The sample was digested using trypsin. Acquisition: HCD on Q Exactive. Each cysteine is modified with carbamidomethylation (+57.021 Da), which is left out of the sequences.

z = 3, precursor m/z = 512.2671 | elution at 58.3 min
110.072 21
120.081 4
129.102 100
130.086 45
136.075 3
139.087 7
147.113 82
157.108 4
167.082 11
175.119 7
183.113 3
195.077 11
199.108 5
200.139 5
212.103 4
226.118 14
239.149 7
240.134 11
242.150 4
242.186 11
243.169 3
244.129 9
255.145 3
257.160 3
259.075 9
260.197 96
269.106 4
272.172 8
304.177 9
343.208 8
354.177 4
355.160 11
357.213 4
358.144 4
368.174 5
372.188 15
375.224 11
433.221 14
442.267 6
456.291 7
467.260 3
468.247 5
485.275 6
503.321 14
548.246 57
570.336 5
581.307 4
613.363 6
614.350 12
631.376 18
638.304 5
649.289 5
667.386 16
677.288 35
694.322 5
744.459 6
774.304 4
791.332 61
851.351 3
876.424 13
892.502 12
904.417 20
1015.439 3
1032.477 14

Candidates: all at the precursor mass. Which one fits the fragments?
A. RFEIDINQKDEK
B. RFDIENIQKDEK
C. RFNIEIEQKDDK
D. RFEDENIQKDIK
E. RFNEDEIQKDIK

D, which is RFEDENIQKDIK. Matched b and y fragment ions: 3 for A, 2 for B, 2 for C, 14 for D and 11 for E.

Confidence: very high, 99%
Interpreted peaks: {"120.08": "imm(F)", "129.10": "y(1)-H2O", "130.09": "y(1)-NH3", "147.11": "y(1)", "242.15": "int. IQ", "242.19": "y(2)-H2O", "243.17": "y(2)-NH3", "244.13": "int. KD", "257.16": "int. QK", "260.20": "y(2)", "304.18": "b(2)", "357.21": "y(3)-H2O", "372.19": "int. QKD", "375.22": "y(3)", "433.22": "b(3)", "485.28": "y(8)-H2O²⁺", "503.32": "y(4)", "548.25": "b(4)", "613.36": "y(5)-H2O", "614.35": "y(5)-NH3", "631.38": "y(5)", "638.30": "b(10)²⁺", "677.29": "b(5)", "744.46": "y(6)", "774.30": "b(6)-NH3", "791.33": "b(6)", "876.42": "a(7)", "904.42": "b(7)", "1032.48": "b(8)"}
Probable second peptide in the scan: EMVM(ox)HPQPNLAPR [z=3] - y(1) 175.12, y(2) 272.17, y(3) 343.21, y(4) 456.29, y(5) 570.34, y(6) 667.39, y(8) 892.50